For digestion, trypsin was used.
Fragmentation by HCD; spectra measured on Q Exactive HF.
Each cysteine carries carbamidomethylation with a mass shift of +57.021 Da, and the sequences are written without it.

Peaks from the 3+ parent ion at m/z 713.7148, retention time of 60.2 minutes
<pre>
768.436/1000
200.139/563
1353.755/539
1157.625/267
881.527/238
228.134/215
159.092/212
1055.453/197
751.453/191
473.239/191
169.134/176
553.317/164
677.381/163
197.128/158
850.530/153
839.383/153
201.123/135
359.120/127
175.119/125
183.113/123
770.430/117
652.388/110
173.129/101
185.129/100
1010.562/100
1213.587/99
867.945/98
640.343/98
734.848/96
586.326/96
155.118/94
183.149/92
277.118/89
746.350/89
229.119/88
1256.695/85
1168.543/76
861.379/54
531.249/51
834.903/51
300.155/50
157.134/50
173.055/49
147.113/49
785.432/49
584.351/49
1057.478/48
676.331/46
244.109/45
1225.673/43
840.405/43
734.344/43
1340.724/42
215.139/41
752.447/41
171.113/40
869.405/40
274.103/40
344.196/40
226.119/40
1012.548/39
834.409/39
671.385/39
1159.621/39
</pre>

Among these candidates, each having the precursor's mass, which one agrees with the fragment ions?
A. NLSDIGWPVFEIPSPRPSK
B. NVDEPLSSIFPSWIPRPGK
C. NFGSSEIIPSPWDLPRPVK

Candidate A: NLSDIGWPVFEIPSPRPSK. In terms of matched b and y ions, the counts are 12 for A, 1 for B and 2 for C.

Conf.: 99%
Annotation:
| m/z | ion |
|---|---|
| 768.436 | y7+ |
| 200.139 | a2+ |
| 1353.755 | y12+ |
| 1157.625 | y10+ |
| 881.527 | y8+ |
| 228.134 | b2+ |
| 159.092 | immonium W |
| 473.239 | internal-PVFE |
| 169.134 | internal-PV-CO |
| 677.381 | y12++ |
| 197.128 | internal-PV |
| 201.123 | internal-LS |
| 183.113 | internal-LS-H2O |
| 770.430 | y13++ |
| 173.129 | internal-LS-CO |
| 1010.562 | y9+ |
| 586.326 | internal-PVFEI |
| 277.118 | internal-FE |
| 229.119 | internal-DI |
| 1256.695 | y11+ |
| 147.113 | y1+ |
| 584.351 | y5+ |
| 244.109 | internal-GW |
| 171.113 | internal-IG |
| 344.196 | internal-PVF |
| 671.385 | y6+ |